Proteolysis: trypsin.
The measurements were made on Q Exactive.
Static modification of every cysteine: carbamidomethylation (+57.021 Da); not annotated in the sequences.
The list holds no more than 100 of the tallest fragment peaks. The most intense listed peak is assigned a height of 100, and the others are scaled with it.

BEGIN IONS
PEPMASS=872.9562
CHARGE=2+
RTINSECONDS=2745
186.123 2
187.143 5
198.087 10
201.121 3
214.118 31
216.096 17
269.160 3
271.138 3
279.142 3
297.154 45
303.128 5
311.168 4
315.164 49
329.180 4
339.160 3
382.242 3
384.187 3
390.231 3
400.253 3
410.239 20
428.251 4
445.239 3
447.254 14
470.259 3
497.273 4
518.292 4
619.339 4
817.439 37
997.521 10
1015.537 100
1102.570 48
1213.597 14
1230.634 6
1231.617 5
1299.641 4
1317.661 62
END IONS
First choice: VNTISQSPTPTTAGSGVK (0.99)
Modifications: none | Elemental formula: C73H125N21O28 | Theoretical neutral mass: 1743.9003 Da | Precursor mass error: -1.4 ppm | Bond coverage: 11 of 17 | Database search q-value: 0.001 | Residues whose order the peaks leave open: V1-N2, P8-T9, P10-T11, S15-K18
Assigned peaks:
186.123	a2
198.087	int. NT-H2O
201.121	int. IS
214.118	b2
216.096	int. NT
297.154	b3-H2O
303.128	int. SQS
311.168	int. NTI-H2O
315.164	b3
329.180	int. NTI
390.231	y4
400.253	a4
410.239	b4-H2O
428.251	b4
447.254	y5
497.273	b5-H2O
518.292	y6
619.339	y7
817.439	y9
997.521	y11-H2O
1015.537	y11
1102.570	y12
1213.597	y13-NH3
1230.634	y13
1299.641	y14-H2O
1317.661	y14